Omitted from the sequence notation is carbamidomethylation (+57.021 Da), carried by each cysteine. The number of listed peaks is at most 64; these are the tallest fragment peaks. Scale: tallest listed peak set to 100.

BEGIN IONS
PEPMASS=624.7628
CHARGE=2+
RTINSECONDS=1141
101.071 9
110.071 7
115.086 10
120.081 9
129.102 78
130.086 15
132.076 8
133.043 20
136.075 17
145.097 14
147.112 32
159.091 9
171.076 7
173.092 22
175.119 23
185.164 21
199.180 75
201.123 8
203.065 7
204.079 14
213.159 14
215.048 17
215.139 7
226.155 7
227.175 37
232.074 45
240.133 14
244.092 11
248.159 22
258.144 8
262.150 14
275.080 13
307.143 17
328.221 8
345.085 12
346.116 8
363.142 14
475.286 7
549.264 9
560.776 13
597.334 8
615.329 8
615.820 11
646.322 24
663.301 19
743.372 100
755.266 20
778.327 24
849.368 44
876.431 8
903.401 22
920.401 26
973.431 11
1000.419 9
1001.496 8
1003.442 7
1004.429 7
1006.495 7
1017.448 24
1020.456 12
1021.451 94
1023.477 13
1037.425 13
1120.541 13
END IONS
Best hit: ACNCPPCLEK
Probability: 0.99
Other contenders: n/a
Precursor error: +1.1 ppm
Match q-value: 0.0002
Protein: Translocation protein SEC63 homolog (LOC116287682, A0A6P8HC20)
Location: 50-59
Precursor neutral mass: 1247.511 Da
Stretches of unproven order: A1-C2, C7-E9
Peak labels: 129.102 [y1-H2O] | 130.086 [y1-NH3] | 133.043 [Imm-C(cam)] | 147.112 [y1] | 204.079 [a2] | 232.074 [b2] | 258.144 [y2-H2O] | 346.116 [b3] | 549.264 [y4] | 646.322 [y5] | 743.372 [y6] | 903.401 [y7] | 1000.419 [y8-NH3] | 1017.448 [y8]

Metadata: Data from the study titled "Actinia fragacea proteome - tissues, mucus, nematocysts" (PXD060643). Sample species: Actinia fragacea. Recorded for this sample: material: nematocysts; extract: SDT buffer protein extract, trypsin digest. Proteins were cut into peptides with trypsin. Tandem mass spectra were obtained on Q Exactive HF.